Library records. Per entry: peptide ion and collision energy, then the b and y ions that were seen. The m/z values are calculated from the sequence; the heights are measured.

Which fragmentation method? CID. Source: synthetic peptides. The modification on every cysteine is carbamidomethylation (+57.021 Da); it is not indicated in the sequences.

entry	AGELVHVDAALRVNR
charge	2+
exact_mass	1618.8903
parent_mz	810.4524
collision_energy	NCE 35
m/z (Th)	I	label
258.11	38	b3
289.16	19	y2
371.19	131	b4
388.23	68	y3
400.25	71	y7^2
411.21	2	b8^2
457.76	11	y8^2
470.26	71	b5
482.25	1	b10^2
507.30	12	y9^2
538.79	8	b11^2
544.33	28	y4
575.83	290	y10^2
607.32	496	b6
616.84	57	b12^2
625.36	205	y11^2
657.42	25	y5
666.38	21	b13^2
681.90	864	y12^2
706.39	446	b7
723.40	150	b14^2
728.45	49	y6
746.42	102	y13^2
774.93	15	y14^2
799.49	774	y7
821.42	1000	b8
892.45	76	b9
914.52	150	y8
963.49	87	b10
1013.59	95	y9
1076.57	55	b11
1150.64	91	y10
1232.67	120	b12
1249.71	10	y11
1331.74	32	b13
1362.80	2	y12
1445.79	230	b14
1548.86	1	y14
$$$$

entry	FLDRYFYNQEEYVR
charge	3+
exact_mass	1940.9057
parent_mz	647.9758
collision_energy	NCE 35
m/z (Th)	I	label
219.13	21	y3^2
261.16	109	b2
274.19	132	y2
348.17	57	y5^2
348.18	57	b5^2
376.19	38	b3
412.20	122	y6^2
421.71	98	b6^2
437.25	403	y3
469.22	321	y7^2
503.25	203	b7^2
532.29	115	b4
550.75	154	y8^2
560.27	340	b8^2
566.29	964	y4
624.29	853	y9^2
624.30	853	b9^2
688.82	533	b10^2
695.34	1000	y5
695.35	1000	b5
705.82	50	y10^2
753.34	202	b11^2
783.87	52	y11^2
823.39	344	y6
834.87	124	b12^2
841.38	946	y12^2
842.42	554	b6
884.40	147	b13^2
897.93	92	y13^2
937.44	201	y7
1005.48	439	b7
1100.50	70	y8
1119.53	172	b8
1247.57	35	y9
1247.58	35	b9
1376.63	4	b10
$$$$

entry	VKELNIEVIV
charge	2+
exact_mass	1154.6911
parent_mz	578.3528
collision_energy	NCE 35
m/z (Th)	I	label
228.17	48	b2
231.17	370	y2
330.24	50	y3
349.22	8	b6^2
357.21	40	b3
413.74	24	b7^2
459.28	454	y4
463.27	230	b8^2
470.30	257	b4
519.81	796	b9^2
528.82	208	y9^2
572.37	5	y5
584.34	12	b5
686.41	111	y6
697.42	644	b6
799.49	22	y7
826.47	153	b7
925.54	1000	b8
928.53	52	y8
1038.62	200	b9
1056.63	12	y9
$$$$

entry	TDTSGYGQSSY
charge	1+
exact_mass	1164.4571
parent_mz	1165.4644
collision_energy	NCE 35
m/z (Th)	I	label
356.15	36	y3
405.16	15	b4
462.18	31	b5
484.20	70	y4
541.23	251	y5
625.25	485	b6
682.27	118	b7
704.29	258	y6
761.31	599	y7
810.33	1000	b8
848.34	400	y8
897.36	803	b9
949.39	739	y9
984.39	605	b10
1064.42	14	y10
$$$$

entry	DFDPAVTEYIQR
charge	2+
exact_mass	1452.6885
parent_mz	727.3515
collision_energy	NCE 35
m/z (Th)	I	label
263.10	49	b2
303.18	55	y2
378.13	115	b3
405.21	1	y6^2
416.26	72	y3
454.75	3	y7^2
475.18	18	b4
490.26	3	y8^2
538.79	879	y9^2
546.22	86	b5
579.32	149	y4
596.30	318	y10^2
645.29	697	b6
669.84	12	y11^2
708.37	145	y5
746.34	86	b7
809.42	1000	y6
875.38	81	b8
908.48	166	y7
979.52	46	y8
1038.44	59	b9
1076.57	387	y9
1151.53	74	b10
1191.60	93	y10
1279.58	40	b11
1338.67	1	y11
$$$$

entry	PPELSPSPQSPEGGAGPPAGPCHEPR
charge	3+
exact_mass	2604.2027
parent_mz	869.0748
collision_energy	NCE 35
m/z (Th)	I	label
272.17	209	y2
324.16	66	b3
349.66	8	y5^2
398.18	37	y6^2
401.21	63	y3
426.69	112	y7^2
437.24	98	b4
462.21	22	y8^2
510.74	125	y9^2
524.27	245	b5
538.27	101	y4
559.26	940	y10^2
587.77	516	y11^2
621.32	19	b6
623.29	141	y12^2
651.80	65	y13^2
680.31	439	y14^2
698.30	59	y5
708.36	332	b7
744.84	72	y15^2
793.36	583	y16^2
795.36	270	y6
805.41	106	b8
836.88	524	y17^2
852.38	453	y7
923.42	158	y8
933.47	245	b9
949.43	414	y19^2
992.95	78	y20^2
1020.47	870	y9
1020.50	870	b10
1041.48	1000	y21^2
1084.99	391	y22^2
1103.01	179	b23^2
1117.52	547	y10
1117.55	547	b11
1141.53	235	y23^2
1167.53	982	b24^2
1174.54	362	y11
1206.06	60	y24^2
1216.05	42	b25^2
1245.58	64	y12
1246.59	202	b12
1254.58	61	y25^2
1302.60	56	y13
1303.62	62	b13
1359.62	93	y14
1360.64	90	b14
1431.68	188	b15
1488.66	322	y15
1488.70	322	b16
1585.72	68	y16
1585.75	68	b17
1672.75	21	y17
1682.80	2	b18
1753.84	42	b19
1800.81	3	y18
1810.86	26	b20
1897.86	9	y19
1907.91	2	b21
$$$$

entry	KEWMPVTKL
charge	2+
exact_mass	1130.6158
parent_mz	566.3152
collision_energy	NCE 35
m/z (Th)	I	label
258.14	96	b2
260.20	129	y2
279.19	5	y5^2
288.14	3	b4^2
336.66	4	b5^2
361.24	159	y3
386.20	1	b6^2
436.72	20	b7^2
444.22	85	b3
460.31	19	y4
500.77	66	b8^2
502.27	6	y8^2
557.37	1000	y5
575.26	215	b4
672.32	18	b5
688.41	161	y6
771.39	381	b6
872.43	478	b7
874.49	386	y7
1000.53	87	b8
1003.53	456	y8
$$$$

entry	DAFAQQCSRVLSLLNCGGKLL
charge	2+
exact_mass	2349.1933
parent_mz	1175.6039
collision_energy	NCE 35
m/z (Th)	I	label
334.14	2	b3
373.28	9	y3
405.18	6	b4
430.30	7	y4
487.32	15	y5
533.24	14	b5
582.27	3	b10^2
594.34	6	y11^2
647.35	35	y6
661.29	8	b6
682.32	9	b12^2
761.40	91	y7
765.45	6	y14^2
795.41	16	b14^2
821.32	11	b7
845.46	10	y15^2
852.43	8	b15^2
874.48	115	y8
908.36	12	b8
909.49	20	y16^2
932.45	12	b16^2
973.52	35	y17^2
987.57	69	y9
989.47	10	b18^2
1009.04	46	y18^2
1053.51	29	b19^2
1064.46	74	b9
1074.60	193	y10
1082.57	56	y19^2
1110.06	397	b20^2
1118.09	1000	y20^2
1163.53	56	b10
$$$$

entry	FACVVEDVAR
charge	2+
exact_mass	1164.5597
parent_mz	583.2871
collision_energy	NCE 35
m/z (Th)	I	label
175.12	29	y1
219.11	82	b2
246.16	70	y2
344.68	7	y6^2
345.22	125	y3
379.14	348	b3
460.25	180	y4
474.23	1000	y8^2
478.21	273	b4
509.75	44	y9^2
577.28	78	b5
589.29	222	y5
688.36	839	y6
706.32	94	b6
787.43	457	y7
821.35	60	b7
920.42	55	b8
947.46	322	y8
991.46	65	b9
1018.50	35	y9
$$$$

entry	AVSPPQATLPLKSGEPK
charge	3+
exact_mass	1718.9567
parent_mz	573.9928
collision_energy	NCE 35
m/z (Th)	I	label
171.11	28	b2
187.11	3	y3^2
244.17	11	y2
258.14	26	b3
259.13	3	y5^2
323.18	1	y6^2
355.20	1	b4
373.21	1	y3
428.25	6	y8^2
430.23	1	y4
452.25	1	b5
484.79	6	y9^2
517.26	431	y5
535.32	3	y10^2
580.31	1	b6
602.36	1	b12^2
634.86	12	y12^2
645.36	13	y6
651.35	1	b7
674.39	1	b14^2
683.39	41	y13^2
731.92	172	y14^2
738.91	8	b15^2
752.39	2	b8
758.44	1	y7
775.43	1000	y15^2
787.43	1	b16^2
824.97	3	y16^2
855.49	2	y8
865.48	1	b9
968.58	3	y9
1365.77	1	y13
$$$$

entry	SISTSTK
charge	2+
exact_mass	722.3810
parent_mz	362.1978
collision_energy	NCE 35
m/z (Th)	I	label
147.11	12	y1
201.12	396	b2
248.16	3	y2
262.14	2	y5^2
288.16	18	b3
318.68	16	y6^2
335.19	12	y3
389.20	1	b4
436.24	29	y4
476.24	2	b5
523.27	1000	y5
577.28	3	b6
636.36	2	y6
$$$$